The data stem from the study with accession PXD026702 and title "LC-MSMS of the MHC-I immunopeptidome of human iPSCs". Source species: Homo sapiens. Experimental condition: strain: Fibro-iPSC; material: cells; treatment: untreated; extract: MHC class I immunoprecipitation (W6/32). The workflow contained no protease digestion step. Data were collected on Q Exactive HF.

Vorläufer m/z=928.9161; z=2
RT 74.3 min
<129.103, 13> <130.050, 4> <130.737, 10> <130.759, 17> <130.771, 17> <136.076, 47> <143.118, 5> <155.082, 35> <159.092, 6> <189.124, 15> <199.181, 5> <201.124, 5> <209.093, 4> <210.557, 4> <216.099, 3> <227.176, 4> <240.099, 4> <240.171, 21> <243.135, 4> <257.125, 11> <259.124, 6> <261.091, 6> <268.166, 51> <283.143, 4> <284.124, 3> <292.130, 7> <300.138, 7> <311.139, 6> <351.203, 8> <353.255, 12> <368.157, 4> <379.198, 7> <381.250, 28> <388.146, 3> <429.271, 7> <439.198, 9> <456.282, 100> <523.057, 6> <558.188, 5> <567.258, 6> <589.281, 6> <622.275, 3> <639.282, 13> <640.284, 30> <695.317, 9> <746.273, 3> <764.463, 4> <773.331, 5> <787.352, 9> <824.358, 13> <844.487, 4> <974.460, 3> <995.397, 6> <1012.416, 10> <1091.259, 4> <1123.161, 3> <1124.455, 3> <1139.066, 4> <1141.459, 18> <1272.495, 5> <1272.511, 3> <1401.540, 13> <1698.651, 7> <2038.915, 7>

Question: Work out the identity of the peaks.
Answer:
ion	m/z
y2	189.124
y5	456.282
b2	311.139
b3	439.198
b4	567.258
b5	695.317
b6	824.358
b8	1012.416
b9	1141.459
b10	1272.495
b11	1401.540
b8-NH3	995.397
a2	283.143
int PGL	268.166
int EPG	284.124
int PGLL	381.250
immonium Y	136.076

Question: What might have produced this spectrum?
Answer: FYQQQEGMEMEPGLLG
Est. probability: 0.99

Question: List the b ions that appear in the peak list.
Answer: b2, b3, b4, b5, b6, b8, b9, b10 and b11.

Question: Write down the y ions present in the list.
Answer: y2 and y5.

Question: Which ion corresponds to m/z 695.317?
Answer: The peak at m/z 695.317 comes from b5, that is, the first 5 residues (FYQQQ), charge 1+.